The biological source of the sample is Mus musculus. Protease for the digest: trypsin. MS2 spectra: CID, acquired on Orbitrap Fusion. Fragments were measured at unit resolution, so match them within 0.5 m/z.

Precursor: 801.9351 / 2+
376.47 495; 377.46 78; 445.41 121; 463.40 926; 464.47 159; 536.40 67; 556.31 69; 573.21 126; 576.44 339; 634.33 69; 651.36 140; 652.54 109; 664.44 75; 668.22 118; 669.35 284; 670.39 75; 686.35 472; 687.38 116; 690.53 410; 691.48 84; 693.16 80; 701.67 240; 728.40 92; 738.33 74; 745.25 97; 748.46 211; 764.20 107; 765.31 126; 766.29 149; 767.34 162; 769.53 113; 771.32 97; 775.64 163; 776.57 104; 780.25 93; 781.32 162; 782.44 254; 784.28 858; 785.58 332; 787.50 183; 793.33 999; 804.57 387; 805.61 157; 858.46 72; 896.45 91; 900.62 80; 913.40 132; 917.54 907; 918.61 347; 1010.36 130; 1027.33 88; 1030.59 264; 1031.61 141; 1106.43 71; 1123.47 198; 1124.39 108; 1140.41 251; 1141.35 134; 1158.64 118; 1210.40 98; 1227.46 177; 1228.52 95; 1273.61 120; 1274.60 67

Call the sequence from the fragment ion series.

A precursor at m/z 801.9351 with charge 2+ means a neutral mass of 1601.856 Da.

y ions, from the C-terminus, starting at water plus a proton (19.018):
y1 376.47: +357.45 = K(+229.16)
y2 463.40: +86.93 = S
y3 576.44: +113.04 = L/I
y4 690.53: +114.09 = N
y5 804.57: +114.04 = N
y6 917.54: +112.97 = L/I
y7 1030.59: +113.05 = L/I
y8 1158.64: +128.05 = Q
y9 1273.61: +114.97 = D
How far from the last y ion to MH+? 329.25 = an unassigned stretch

Beginning at a proton (1.007), read the b ions from the N-terminus:
b ion 573.21: +572.20 = an unassigned stretch
b ion 686.35: +113.14 = L/I
b ion 913.40: +227.05 = a gap consistent with A + R, or L/I + N, or Q + V
b ion 1027.33: +113.93 = N
b ion 1140.41: +113.08 = L/I
b ion 1227.46: +87.05 = S
Last b ion to whole peptide (MH+, less water): 357.39 = K(+229.16)

These singly charged ions give only part of the sequence: [329.25]DQLLNNLSK[TMT6plex]. I and L are not distinguished.

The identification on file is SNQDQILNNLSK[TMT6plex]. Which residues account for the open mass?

SNQ weighs 329.134, for the gap of 329.25.
The peptide's calculated mass is 1601.858 Da.

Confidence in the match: 0.99
Peak annotations: 376.47 -> y1, 463.40 -> y2, 576.44 -> y3, 690.53 -> y4, 804.57 -> y5, 917.54 -> y6, 1030.59 -> y7, 1158.64 -> y8, 1273.61 -> y9, 701.67 -> y10^2+, 573.21 -> b5, 686.35 -> b6, 913.40 -> b8, 1027.33 -> b9, 1140.41 -> b10, 1227.46 -> b11, 787.50 -> y5-NH3, 900.62 -> y6-NH3, 556.31 -> b5-NH3, 668.22 -> b6-H2O, 669.35 -> b6-NH3, 781.32 -> b7-H2O, 782.44 -> b7-NH3, 896.45 -> b8-NH3, 445.41 -> b4 or y2-H2O, 793.33 -> precursor-H2O^2+, 377.46 -> y1 iso1, 464.47 -> y2 iso1, 670.39 -> b6-NH3 iso1, 687.38 -> b6 iso1, 691.48 -> y4 iso1, 805.61 -> y5 iso1, 918.61 -> y6 iso1, 1031.61 -> y7 iso1, 1141.35 -> b10 iso1, 1228.52 -> b11 iso1, 1274.60 -> y9 iso1